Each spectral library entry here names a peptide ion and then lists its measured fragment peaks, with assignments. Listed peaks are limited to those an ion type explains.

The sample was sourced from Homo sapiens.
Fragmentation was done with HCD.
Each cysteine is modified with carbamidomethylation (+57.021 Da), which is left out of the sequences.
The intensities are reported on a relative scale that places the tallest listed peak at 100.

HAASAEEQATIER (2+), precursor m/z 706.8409
102.055:2.53 = immonium E
110.072:74.88 = immonium H
173.092:7.91 = int AT
175.119:15.26 = y1
181.109:32.68 = a2
209.103:100.00 = b2
262.130:19.70 = b3-H2O
280.141:14.29 = b3
349.163:7.06 = b4-H2O
367.174:2.66 = b4
420.201:5.56 = b5-H2O
438.209:5.31 = b5
567.253:6.52 = b6
697.834:22.96 = p-H2O^2
717.391:9.64 = y6
846.435:10.65 = y7
975.477:12.15 = y8
1046.516:11.35 = y9
1133.546:31.84 = y10
1186.571:4.67 = y11-H2O
1204.581:69.04 = y11
1275.617:34.89 = y12
Conf.: 99%

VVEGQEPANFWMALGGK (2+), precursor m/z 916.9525
129.103:12.31 = y1-H2O
147.113:6.02 = y1
171.149:29.99 = a2
186.088:13.76 = int GQ
199.144:27.21 = b2
261.156:27.27 = y3
297.120:21.05 = int EGQ-H2O
315.130:18.99 = int EGQ
328.186:9.46 = b3
374.241:12.63 = y4
444.173:9.77 = int EGQE
445.276:20.70 = y5
576.319:19.31 = y6
596.304:13.08 = y11^2
642.310:14.20 = b6
762.398:17.73 = y7
909.472:13.64 = y8
1023.520:12.57 = y9
1191.596:100.00 = y11
1320.628:22.10 = y12
1505.722:13.60 = y14
Conf.: 99%

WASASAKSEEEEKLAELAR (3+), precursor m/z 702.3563
102.055:22.35 = immonium E
175.119:72.18 = y1
189.087:53.73 = int SE-CO
217.082:82.55 = int SE
240.134:26.94 = int EK-H2O
241.081:15.07 = int EE-H2O
246.156:14.67 = y2
258.144:15.26 = int EK
259.093:25.50 = int EE
346.124:37.28 = int SEE
359.239:28.73 = y3
475.168:15.73 = int SEEE
488.283:23.79 = y4
559.320:85.63 = y5
585.314:30.53 = y10-H2O^2
594.316:61.30 = y10^2
672.405:100.00 = y6
693.353:32.57 = y12-H2O^2
800.499:58.22 = y7
929.545:39.14 = y8
1058.584:26.35 = y9
1187.631:30.28 = y10
Conf.: 99%

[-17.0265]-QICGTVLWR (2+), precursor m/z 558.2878
86.097:100.00 = immonium L/I
133.043:78.52 = immonium C(cam)
159.077:6.87 = int GT
159.092:23.34 = immonium W
175.119:34.96 = y1
197.129:29.08 = a2
218.059:7.48 = int CG
225.123:6.93 = b2
301.097:12.56 = int CGT-H2O
319.107:10.09 = int CGT
344.172:6.95 = y2-NH3
361.198:35.23 = y2
385.153:24.74 = b3
437.223:13.53 = y7-H2O^2
446.231:6.13 = y7^2
474.282:54.39 = y3
525.214:25.95 = b5-H2O
573.351:31.62 = y4
624.280:6.84 = b6-H2O
674.399:21.40 = y5
713.404:11.46 = y6-H2O
714.397:6.68 = y6-NH3
731.417:56.74 = y6
891.447:9.20 = y7
Conf.: 99%